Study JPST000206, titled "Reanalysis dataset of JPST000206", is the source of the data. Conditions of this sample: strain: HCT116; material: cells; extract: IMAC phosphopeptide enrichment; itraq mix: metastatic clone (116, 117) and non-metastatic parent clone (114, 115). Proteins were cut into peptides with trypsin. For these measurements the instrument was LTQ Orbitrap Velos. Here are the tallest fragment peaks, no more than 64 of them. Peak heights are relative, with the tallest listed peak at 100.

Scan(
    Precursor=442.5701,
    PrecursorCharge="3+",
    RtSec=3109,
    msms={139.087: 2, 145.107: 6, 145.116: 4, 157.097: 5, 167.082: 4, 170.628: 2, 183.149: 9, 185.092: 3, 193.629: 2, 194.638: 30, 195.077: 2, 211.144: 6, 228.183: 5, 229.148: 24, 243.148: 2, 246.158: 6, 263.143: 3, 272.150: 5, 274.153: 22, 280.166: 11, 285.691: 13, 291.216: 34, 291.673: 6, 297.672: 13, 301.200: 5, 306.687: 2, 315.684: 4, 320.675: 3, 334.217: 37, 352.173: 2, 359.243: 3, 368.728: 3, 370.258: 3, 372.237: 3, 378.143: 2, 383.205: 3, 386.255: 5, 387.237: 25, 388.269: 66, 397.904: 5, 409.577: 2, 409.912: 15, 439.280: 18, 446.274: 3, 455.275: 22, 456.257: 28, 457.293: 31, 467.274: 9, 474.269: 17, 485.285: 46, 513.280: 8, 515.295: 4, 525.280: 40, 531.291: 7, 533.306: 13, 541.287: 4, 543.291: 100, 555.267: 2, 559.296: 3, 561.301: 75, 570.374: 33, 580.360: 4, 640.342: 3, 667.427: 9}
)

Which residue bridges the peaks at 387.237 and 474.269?
Difference 87.032, in line with serine (S) (residue mass 87.032).

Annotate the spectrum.
m/z 543.291: b4-H2O
m/z 561.301: b4
m/z 388.269: y2
m/z 334.217: y5-H3PO4++
m/z 291.216: y1
m/z 570.374: y4-H3PO4
m/z 457.293: y3-H3PO4
m/z 194.638: y2++
m/z 456.257: b3-H2O
m/z 387.237: b2
m/z 229.148: y3-H3PO4++
m/z 274.153: b1
m/z 474.269: b3
m/z 409.912: p-H3PO4+++
m/z 285.691: y4-H3PO4++
m/z 533.306: a4
m/z 183.149: internal PI-CO
m/z 667.427: y5-H3PO4
m/z 246.158: a1
m/z 211.144: internal PI
m/z 157.097: internal SP-CO
m/z 167.082: internal SP-H2O
m/z 640.342: b5-H2O
m/z 383.205: y5++
m/z 370.258: y2-H2O
m/z 185.092: internal SP
m/z 359.243: a2
m/z 446.274: a3
m/z 555.267: y3
m/z 378.143: internal PIS[Phospho]

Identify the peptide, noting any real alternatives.
[iTRAQ4plex]-ELSSPIS[Phospho]PK[iTRAQ4plex] (secure)

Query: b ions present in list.
b1, b2, b3 and b4.

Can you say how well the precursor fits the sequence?
The calculated m/z equals 442.5700; accordingly, the error equals +0.1 ppm.

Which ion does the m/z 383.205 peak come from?
The peak at m/z 383.205 is assigned to y5++, which represents the last 5 residues (PISPK), charge 2+.

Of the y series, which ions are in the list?
y1, y2, y3 and y5.